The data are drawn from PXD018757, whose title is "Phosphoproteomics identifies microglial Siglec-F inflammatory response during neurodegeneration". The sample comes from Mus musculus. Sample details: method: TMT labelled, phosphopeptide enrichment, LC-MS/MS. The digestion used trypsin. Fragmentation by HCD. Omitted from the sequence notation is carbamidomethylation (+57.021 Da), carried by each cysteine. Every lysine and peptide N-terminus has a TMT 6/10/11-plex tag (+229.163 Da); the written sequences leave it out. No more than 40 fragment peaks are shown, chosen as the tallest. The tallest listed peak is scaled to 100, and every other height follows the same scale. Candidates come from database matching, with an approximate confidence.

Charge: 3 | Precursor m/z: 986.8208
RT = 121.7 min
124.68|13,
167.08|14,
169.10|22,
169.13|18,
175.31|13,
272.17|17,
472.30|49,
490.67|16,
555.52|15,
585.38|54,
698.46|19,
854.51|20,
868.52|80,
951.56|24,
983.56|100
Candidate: ELILS(+79.97)SEPS(+79.97)PAVTPVT(+79.97)PTTLIAPR
Probability correct: 25%
Runners-up: ELILSS(+79.97)EPS(+79.97)PAVTPVT(+79.97)PTTLIAPR [20%]; ELILS(+79.97)SEPSPAVT(+79.97)PVT(+79.97)PTTLIAPR [20%]; ELILSS(+79.97)EPSPAVT(+79.97)PVT(+79.97)PTTLIAPR [15%]
Precursor neutral mass: 2957.441 Da
Matched peaks (best match):
124.68|13 ?,
167.08|14 ?,
169.10|22 PA internal,
169.13|18 ?,
175.31|13 ?,
272.17|17 y2,
472.30|49 b2,
490.67|16 ?,
555.52|15 ?,
585.38|54 b3,
698.46|19 b4,
854.51|20 b6-H3PO4,
868.52|80 y8,
951.56|24 y9-H3PO4,
983.56|100 b7-H3PO4